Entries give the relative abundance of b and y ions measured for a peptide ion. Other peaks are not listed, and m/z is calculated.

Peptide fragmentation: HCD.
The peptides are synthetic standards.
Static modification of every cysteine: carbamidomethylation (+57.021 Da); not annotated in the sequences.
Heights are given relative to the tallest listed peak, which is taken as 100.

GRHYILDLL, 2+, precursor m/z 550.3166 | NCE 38
132.102 16 y1+
214.130 8 b2+
245.186 17 y2+
257.630 16 b4++
314.172 14 b5++
351.189 22 b3+
370.714 7 b6++
428.227 31 b7++
514.252 52 b4+
627.336 39 b5+
740.420 11 b6+
855.447 100 b7+
968.531 3 b8+

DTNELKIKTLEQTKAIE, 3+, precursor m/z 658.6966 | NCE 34
148.060 100 y1+
217.082 56 b2+
261.145 54 y2+
331.125 20 b3+
332.182 3 y3+
460.167 56 b4+
460.277 18 y4+
471.766 1 b8++
516.782 1 y9++
522.290 12 b9++
561.324 20 y5+
573.251 17 b5+
578.832 4 b10++
580.830 8 y10++
637.372 7 y11++
689.383 14 y6+
701.419 12 y12++
707.383 3 b12++
757.961 12 y13++
814.430 20 b7+
818.425 15 y7+
821.954 10 b14++
822.483 13 y14++
857.473 19 b15++
879.504 7 y15++
914.015 3 b16++
931.509 4 y8+
1032.557 8 y9+
1043.573 2 b9+
1156.657 1 b10+
1160.652 3 y10+
1273.736 1 y11+

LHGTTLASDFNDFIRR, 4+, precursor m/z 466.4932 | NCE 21
251.150 3 b2+
296.190 3 y4++
312.179 3 b6++
347.698 3 b7++
390.528 7 y9+++
391.214 2 b8++
410.725 4 y6++
414.207 6 y10+++
484.259 25 y7++
510.267 21 b5+
541.773 29 y8++
585.289 100 y9++
591.373 1 y4+
620.807 78 y10++
623.351 26 b6+
677.349 2 y11++
694.388 6 b7+

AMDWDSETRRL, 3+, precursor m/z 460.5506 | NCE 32
132.102 3 y1+
203.085 6 b2+
273.180 5 y4++
318.112 2 b3+
381.217 25 y6++
438.730 8 y7++
531.770 49 y8++
589.283 100 y9++
654.804 20 y10++

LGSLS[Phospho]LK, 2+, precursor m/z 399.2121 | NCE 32
147.113 82 y1+
171.113 96 b2+
258.145 20 b3+
260.197 82 y2+
427.195 21 y3+
627.311 16 y5+
684.333 100 y6+

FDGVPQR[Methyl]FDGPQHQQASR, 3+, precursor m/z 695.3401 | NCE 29
175.119 1 y1+
263.103 7 b2+
320.124 22 b3+
333.188 1 y3+
363.686 4 y6++
419.193 5 b4+
461.247 1 y4+
476.241 3 y8++
504.752 28 y9++
589.305 6 y5+
726.364 6 y6+
748.357 2 b13++
812.387 2 b14++
814.421 3 b7+
833.414 100 y14++
854.423 1 y7+
876.416 1 b15++
911.459 21 y16++
968.972 11 y17++
1008.497 4 y9+
1076.516 10 b9+
1133.537 1 b10+

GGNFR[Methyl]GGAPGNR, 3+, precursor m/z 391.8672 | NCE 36
115.050 25 b2+
175.119 31 y1+
222.122 63 y4++
229.093 5 b3+
286.151 9 y6++
289.162 8 y2+
346.183 84 y3+
366.183 2 b8++
399.720 7 y8++
443.236 100 y4+
473.254 35 y9++
514.273 5 y5+
530.276 27 y10++
546.278 12 b5+
558.786 4 y11++
571.295 5 y6+
603.300 7 b6+
628.316 28 y7+
660.321 9 b7+
731.358 6 b8+

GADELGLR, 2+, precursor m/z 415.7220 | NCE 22
129.066 43 b2+
175.119 8 y1+
244.093 27 b3+
288.203 6 y2+
345.224 89 y3+
351.693 13 y6++
373.135 15 b4+
387.211 5 y7++
458.309 70 y4+
486.219 8 b5+
587.351 35 y5+
702.378 100 y6+